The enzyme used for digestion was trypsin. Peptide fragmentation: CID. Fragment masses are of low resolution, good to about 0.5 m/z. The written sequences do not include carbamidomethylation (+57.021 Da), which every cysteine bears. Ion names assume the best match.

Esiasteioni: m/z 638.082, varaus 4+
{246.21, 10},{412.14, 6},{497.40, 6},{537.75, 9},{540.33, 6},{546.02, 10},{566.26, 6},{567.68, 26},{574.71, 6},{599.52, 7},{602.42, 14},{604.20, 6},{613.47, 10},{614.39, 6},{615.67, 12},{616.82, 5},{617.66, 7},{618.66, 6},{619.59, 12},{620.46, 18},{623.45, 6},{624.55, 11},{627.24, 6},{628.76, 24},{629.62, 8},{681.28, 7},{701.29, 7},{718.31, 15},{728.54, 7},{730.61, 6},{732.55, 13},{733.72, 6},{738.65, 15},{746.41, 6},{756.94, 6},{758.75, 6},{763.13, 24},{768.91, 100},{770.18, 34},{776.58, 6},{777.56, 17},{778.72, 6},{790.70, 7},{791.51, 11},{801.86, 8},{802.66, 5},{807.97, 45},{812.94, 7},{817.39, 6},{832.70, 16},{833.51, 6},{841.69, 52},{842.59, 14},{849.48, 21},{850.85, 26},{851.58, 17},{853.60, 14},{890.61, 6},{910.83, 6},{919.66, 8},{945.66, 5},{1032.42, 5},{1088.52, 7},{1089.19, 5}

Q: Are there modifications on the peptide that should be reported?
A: No modification to report.

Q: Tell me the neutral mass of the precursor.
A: (m/z − 1.00728) × 4 = 2548.299 Da.

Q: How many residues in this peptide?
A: Number of residues: 22.

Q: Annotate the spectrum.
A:
b20(3+)	768.91
y21(3+)	807.97
y20(3+)	770.18
y15(2+)	850.85
y15(3+)	567.68
b7	849.48
b13(2+)	738.65
y5	602.42
b15(2+)	853.60
y19(3+)	732.55
b11(2+)	624.55
b5	613.47
y2	246.21
y9(2+)	537.75
y16(2+)	919.66
b5+i	614.39

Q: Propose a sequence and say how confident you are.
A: KLIEEVHPSDVIDDDNKLQDVK (very strong)

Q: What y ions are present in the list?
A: y2, y5, y9, y15, y16, y19, y20 and y21.

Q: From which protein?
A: DUF1027 domain-containing protein (NWMN_0797, A0A0H3K7Q7), residues 99 to 120.

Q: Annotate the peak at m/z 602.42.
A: What appears at m/z 602.42 is y5, namely the last 5 residues (LQDVK), charge 1+.

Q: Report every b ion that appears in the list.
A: b5, b7, b11, b13, b15 and b20.